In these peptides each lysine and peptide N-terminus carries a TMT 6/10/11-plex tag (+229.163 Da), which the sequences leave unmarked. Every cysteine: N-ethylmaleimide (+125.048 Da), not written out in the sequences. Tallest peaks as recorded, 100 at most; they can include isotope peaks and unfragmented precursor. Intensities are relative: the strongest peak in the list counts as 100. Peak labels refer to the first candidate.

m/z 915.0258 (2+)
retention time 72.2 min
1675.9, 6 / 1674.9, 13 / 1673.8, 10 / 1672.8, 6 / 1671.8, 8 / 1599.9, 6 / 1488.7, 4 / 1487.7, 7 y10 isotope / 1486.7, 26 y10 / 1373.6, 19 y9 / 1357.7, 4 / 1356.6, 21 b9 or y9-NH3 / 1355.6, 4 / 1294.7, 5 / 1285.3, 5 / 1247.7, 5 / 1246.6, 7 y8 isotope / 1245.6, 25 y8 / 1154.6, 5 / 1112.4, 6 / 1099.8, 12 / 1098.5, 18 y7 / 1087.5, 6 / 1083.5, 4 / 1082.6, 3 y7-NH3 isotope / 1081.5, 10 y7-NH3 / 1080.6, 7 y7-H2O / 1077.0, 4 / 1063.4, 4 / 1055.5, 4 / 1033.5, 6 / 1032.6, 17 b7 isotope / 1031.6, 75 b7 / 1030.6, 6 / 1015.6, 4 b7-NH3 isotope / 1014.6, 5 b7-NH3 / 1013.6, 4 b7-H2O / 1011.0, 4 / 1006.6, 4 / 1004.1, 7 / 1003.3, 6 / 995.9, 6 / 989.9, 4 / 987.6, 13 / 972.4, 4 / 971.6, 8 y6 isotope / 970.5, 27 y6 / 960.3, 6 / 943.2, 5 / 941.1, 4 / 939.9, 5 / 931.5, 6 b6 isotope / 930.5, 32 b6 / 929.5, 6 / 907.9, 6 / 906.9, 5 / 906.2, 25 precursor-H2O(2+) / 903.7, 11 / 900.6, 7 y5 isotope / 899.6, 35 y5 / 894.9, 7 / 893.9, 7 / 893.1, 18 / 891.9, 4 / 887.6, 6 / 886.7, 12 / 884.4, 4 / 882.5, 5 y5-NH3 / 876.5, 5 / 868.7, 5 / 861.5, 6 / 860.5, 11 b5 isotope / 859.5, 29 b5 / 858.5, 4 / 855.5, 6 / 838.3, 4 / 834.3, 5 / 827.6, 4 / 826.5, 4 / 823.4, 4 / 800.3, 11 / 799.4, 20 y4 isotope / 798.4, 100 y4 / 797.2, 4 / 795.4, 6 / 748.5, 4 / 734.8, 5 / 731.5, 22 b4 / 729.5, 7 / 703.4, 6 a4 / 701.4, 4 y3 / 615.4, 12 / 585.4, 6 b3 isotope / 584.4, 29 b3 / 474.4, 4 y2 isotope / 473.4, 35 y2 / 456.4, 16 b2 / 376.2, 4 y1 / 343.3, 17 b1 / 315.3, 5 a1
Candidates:
#1 IIQFQATPCPK (almost certain, 99%)
PTMs: only the fixed ones
Chemical formula: C79[13C]8H139N17[15N]2O21S
Theoretical neutral mass: 1828.0323 Da
Error: +2.6 ppm
Bonds covered: 10 of 10
Organism: Mus musculus
Neutral mass: 1828.037 Da
Residues the ladder does not order: none

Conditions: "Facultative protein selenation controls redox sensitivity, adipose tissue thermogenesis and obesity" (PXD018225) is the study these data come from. The origin of the sample is Mus musculus. The study developed a mass spectrometric method to detect selenium incorporated into proteins in place of sulfur, focusing on thermogenic adipose tissue in mice. It examined facultative selenocysteine incorporation at cysteine sites such as UCP1 C253 and the effect of dietary selenium supplementation. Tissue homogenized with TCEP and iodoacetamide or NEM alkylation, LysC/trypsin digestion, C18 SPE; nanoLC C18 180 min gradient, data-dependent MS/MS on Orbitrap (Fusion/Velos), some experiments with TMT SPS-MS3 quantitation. The digesting enzyme was trypsin. Instrument and fragmentation method: LTQ Orbitrap Velos, CID. Fragment masses are of low resolution, good to about 0.5 m/z.